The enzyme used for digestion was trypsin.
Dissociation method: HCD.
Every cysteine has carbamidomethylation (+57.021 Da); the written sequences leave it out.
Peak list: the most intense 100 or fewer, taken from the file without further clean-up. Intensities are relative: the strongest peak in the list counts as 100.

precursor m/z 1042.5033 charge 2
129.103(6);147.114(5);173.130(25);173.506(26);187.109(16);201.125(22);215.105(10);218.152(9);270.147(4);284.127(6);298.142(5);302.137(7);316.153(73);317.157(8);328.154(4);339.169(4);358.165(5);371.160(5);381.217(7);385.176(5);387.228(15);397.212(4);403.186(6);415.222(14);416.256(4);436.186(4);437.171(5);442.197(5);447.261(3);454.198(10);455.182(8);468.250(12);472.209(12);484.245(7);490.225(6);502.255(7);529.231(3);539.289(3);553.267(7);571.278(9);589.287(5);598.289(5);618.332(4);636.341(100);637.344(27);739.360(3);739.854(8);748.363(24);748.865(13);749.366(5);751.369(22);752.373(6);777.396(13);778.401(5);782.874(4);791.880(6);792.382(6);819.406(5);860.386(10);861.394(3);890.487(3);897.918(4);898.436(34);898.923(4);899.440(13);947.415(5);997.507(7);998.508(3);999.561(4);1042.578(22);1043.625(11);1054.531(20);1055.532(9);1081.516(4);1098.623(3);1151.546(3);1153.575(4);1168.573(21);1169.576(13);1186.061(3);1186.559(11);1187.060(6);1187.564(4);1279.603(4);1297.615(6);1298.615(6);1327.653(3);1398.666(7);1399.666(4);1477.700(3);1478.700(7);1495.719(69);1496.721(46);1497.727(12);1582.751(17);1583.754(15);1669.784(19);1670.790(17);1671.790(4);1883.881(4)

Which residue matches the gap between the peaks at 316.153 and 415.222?
Between the peaks lies a gap of 99.069, matching valine (V), for which the residue mass is 99.068.

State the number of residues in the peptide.
Residue count: 20.

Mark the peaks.
147.114 is y1 +K; 218.152 is y2 +A; 381.217 is y3 +Y; 468.250 is y4 +S; 539.289 is y5 +A; 636.341 is y6 +P; 751.369 is y7 +D; 898.436 is y8 +F; 997.507 is y9 +V; 1054.531 is y10 +G; 1168.573 is y11 +N; 1297.615 is y12 +E; 1398.666 is y13 +T; 1495.719 is y14 +P; 748.363 is y14++; 1582.751 is y15 +S; 791.880 is y15++; 1669.784 is y16 +S; 1883.881 is y18 +DV; 201.125 is b2 +TV; 316.153 is b3 +D; 415.222 is b4 +V; 502.255 is b5 +S; 589.287 is b6 +S; 1186.559 is b12; 129.103 is y1-H2O; 618.332 is y6-H2O; 1151.546 is y11-NH3; 1279.603 is y12-H2O; 1477.700 is y14-H2O; 1478.700 is y14-NH3; 739.360 is y14-H2O++; 739.854 is y14-NH3++; 782.874 is y15-H2O++; 298.142 is b3-H2O; 397.212 is b4-H2O; 484.245 is b5-H2O; 571.278 is b6-H2O; 173.130 is a2; 387.228 is a4; 187.109 is int(VS); 215.105 is int(VD); 284.127 is int(DPA); 302.137 is int(DVS); 328.154 is int(PTE); 371.160 is int(DPAS); 442.197 is int(PTEN); 598.289 is int(PTENGV); 317.157 is b3 M+1; 637.344 is y6 M+1; 748.865 is y14++ M+1; 749.366 is y14++ M+2; 752.373 is y7 M+1; 792.382 is y15++ M+1; 899.440 is y8 M+1; 998.508 is y9 M+1; 1055.532 is y10 M+1; 1169.576 is y11 M+1; 1187.564 is b12 M+1; 1298.615 is y12 M+1; 1399.666 is y13 M+1; 1496.721 is y14 M+1; 1497.727 is y14 M+2; 1583.754 is y15 M+1; 1670.790 is y16 M+1; 1671.790 is y16 M+2

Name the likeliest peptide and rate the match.
- TVDVSSPTENGVFDPASYAK (0.99)